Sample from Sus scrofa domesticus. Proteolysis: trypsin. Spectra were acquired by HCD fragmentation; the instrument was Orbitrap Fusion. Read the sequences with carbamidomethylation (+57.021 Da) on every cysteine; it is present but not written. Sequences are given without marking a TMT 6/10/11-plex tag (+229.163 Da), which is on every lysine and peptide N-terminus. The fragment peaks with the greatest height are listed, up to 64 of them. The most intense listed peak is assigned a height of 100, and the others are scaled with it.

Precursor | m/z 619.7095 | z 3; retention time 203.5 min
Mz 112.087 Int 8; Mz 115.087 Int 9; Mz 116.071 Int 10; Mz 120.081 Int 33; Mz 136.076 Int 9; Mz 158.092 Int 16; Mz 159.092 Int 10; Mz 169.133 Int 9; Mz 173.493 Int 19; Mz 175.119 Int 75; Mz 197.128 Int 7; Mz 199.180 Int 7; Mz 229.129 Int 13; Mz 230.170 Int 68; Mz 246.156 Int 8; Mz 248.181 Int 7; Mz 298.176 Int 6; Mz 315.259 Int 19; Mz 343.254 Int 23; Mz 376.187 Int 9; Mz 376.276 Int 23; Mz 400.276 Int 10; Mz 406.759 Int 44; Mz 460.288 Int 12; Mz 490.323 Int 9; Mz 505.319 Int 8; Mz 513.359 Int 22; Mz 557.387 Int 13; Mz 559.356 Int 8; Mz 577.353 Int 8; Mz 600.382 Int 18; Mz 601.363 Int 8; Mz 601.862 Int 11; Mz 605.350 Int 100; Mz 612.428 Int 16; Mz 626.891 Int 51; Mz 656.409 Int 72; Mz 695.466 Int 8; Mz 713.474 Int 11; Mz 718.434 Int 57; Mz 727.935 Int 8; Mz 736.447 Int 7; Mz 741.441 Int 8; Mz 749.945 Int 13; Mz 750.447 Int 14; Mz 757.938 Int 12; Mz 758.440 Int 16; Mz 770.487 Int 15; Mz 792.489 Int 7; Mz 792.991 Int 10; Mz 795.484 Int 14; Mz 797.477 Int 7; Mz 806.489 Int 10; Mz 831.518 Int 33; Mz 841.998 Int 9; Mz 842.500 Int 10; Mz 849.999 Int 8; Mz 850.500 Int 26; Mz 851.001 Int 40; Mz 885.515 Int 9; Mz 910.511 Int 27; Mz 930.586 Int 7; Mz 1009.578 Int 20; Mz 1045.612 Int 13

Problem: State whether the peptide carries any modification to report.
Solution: No, there is none to report.

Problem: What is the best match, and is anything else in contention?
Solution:
1. IFDLLVDRPVTLAR 99%

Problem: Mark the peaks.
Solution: 112.087 is R-NH3 immonium | 120.081 is F immonium | 158.092 is y1-NH3+ | 169.133 is internal PV-CO | 175.119 is y1+ | 197.128 is internal PV | 229.129 is y2-NH3+ | 230.170 is tag ion | 246.156 is y2+ | 298.176 is internal PVT | 315.259 is a1+ | 343.254 is b1+ | 376.187 is internal FDL | 406.759 is y7++ | 460.288 is y4+ | 490.323 is b2+ | 559.356 is y5+ | 577.353 is a3+ | 601.363 is b8++ | 601.862 is b8++ 13C | 605.350 is b3+ | 626.891 is y11++ | 656.409 is y6+ | 718.434 is b4+ | 749.945 is b11++ | 750.447 is b11++ 13C | 757.938 is y13++ | 758.440 is y13++ 13C | 795.484 is y7-NH3+ | 797.477 is b12-H2O++ | 806.489 is b12++ | 831.518 is b5+ | 841.998 is b13++ | 842.500 is b13++ 13C | 910.511 is y8-NH3+ | 930.586 is b6+ | 1009.578 is y9-NH3+ | 1045.612 is b7+

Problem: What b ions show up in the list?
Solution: b1, b2, b3, b4, b5, b6, b7, b8, b11, b12 and b13.

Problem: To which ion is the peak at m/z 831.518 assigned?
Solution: The m/z 831.518 peak is b5+, meaning the first 5 residues (IFDLL), charge 1+.

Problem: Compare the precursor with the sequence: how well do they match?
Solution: Referenced to the computed m/z of 619.7102, the error is -1.1 ppm.

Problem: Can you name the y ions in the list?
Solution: y1, y2, y4, y5, y6, y7, y11 and y13.